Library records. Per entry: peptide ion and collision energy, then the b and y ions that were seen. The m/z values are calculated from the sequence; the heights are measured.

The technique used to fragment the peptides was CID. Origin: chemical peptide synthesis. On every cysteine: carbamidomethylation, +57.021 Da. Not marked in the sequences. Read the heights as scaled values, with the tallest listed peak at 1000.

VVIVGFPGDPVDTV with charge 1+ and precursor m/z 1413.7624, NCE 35
[411.297,5] = b4+
[468.318,9] = b5+
[530.282,116] = y5+
[615.386,133] = b6+
[645.309,7] = y6+
[702.330,2] = y7+
[712.439,15] = b7+
[769.461,24] = b8+
[799.383,1000] = y8+
[884.488,304] = b9+
[946.452,156] = y9+
[981.540,11] = b10+
[1003.473,417] = y10+
[1080.609,136] = b11+
[1102.542,219] = y11+
[1195.636,82] = b12+
[1215.626,174] = y12+
[1296.683,167] = b13+
[1314.694,2] = y13+

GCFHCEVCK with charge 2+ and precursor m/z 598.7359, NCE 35
[218.059,125] = b2+
[268.131,22] = y4++
[307.143,434] = y2+
[331.612,3] = b5++
[348.146,7] = y5++
[365.128,42] = b3+
[396.134,6] = b6++
[406.212,271] = y3+
[416.676,385] = y6++
[445.668,59] = b7++
[490.210,808] = y7++
[502.187,303] = b4+
[525.683,33] = b8++
[535.254,213] = y4+
[570.225,104] = y8++
[662.217,160] = b5+
[695.285,1000] = y5+
[791.260,374] = b6+
[832.344,806] = y6+
[890.328,716] = b7+
[979.412,441] = y7+
[1050.359,407] = b8+
[1139.443,1] = y8+

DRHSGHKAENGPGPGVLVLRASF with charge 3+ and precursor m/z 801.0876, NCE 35
[240.632,3] = y4++
[253.118,24] = y2+
[272.135,104] = b2+
[277.128,9] = b5++
[297.174,12] = y5++
[324.155,28] = y3+
[345.657,40] = b6++
[403.250,12] = y7++
[409.704,278] = b7++
[445.223,123] = b8++
[480.257,211] = y4+
[481.295,38] = y9++
[496.226,103] = b4+
[509.744,226] = b9++
[529.821,219] = y10++
[553.248,162] = b5+
[558.332,216] = y11++
[566.766,280] = b10++
[593.341,410] = y5+
[595.276,336] = b11++
[606.859,375] = y12++
[635.369,286] = y13++
[643.803,94] = b12++
[672.314,492] = b13++
[690.307,566] = b6+
[692.391,539] = y14++
[692.409,539] = y6+
[720.840,112] = b14++
[749.351,194] = b15++
[756.912,1000] = y15++
[792.431,418] = y16++
[805.493,647] = y7+
[818.402,218] = b7+
[855.427,278] = b17++
[856.478,417] = y17++
[889.439,151] = b8+
[904.561,369] = y8+
[904.961,369] = b18++
[925.008,98] = y18++
[953.518,167] = y19++
[961.503,393] = b19++
[961.583,393] = y9+
[997.034,233] = y20++
[1018.481,165] = b9+
[1039.554,62] = b20++
[1058.636,938] = y10+
[1065.564,450] = y21++
[1115.657,318] = y11+
[1118.588,101] = b22++
[1132.524,167] = b10+
[1143.614,23] = y22++
[1189.546,249] = b11+
[1212.710,555] = y12+
[1269.731,387] = y13+
[1286.599,8] = b12+
[1343.620,49] = b13+
[1383.774,193] = y14+
[1512.817,116] = y15+
[1583.854,154] = y16+

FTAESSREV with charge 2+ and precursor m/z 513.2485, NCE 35
[247.129,17] = y2+
[249.123,322] = b2+
[289.151,1] = y5++
[320.160,22] = b3+
[353.672,3] = y6++
[389.190,63] = y7++
[390.188,17] = b7++
[403.230,73] = y3+
[439.714,32] = y8++
[449.203,187] = b4+
[454.709,348] = b8++
[490.262,247] = y4+
[536.235,32] = b5+
[577.294,521] = y5+
[623.267,11] = b6+
[706.337,292] = y6+
[777.374,1000] = y7+
[779.368,95] = b7+
[878.421,62] = y8+
[908.411,72] = b8+

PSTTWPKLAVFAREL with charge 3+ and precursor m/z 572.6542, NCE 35
[185.092,159] = b2+
[209.126,10] = y3++
[261.145,27] = y2+
[286.140,58] = b3+
[318.179,136] = y5++
[367.713,87] = y6++
[387.187,91] = b4+
[399.711,57] = b7++
[403.232,41] = y7++
[417.246,108] = y3+
[456.253,135] = b8++
[488.283,398] = y4+
[491.771,153] = b9++
[523.821,117] = y9++
[541.306,203] = b10++
[573.267,2] = b5+
[614.840,17] = b11++
[635.351,950] = y5+
[665.388,389] = y11++
[670.320,48] = b6+
[715.911,457] = y12++
[728.409,154] = b13++
[734.420,511] = y6+
[766.435,1000] = y13++
[792.930,167] = b14++
[798.414,119] = b7+
[805.457,471] = y7+
[809.951,895] = y14++
[911.499,27] = b8+
[918.541,268] = y8+
[982.536,50] = b9+
[1046.636,9] = y9+
[1081.604,42] = b10+
[1143.688,31] = y10+
[1299.710,2] = b12+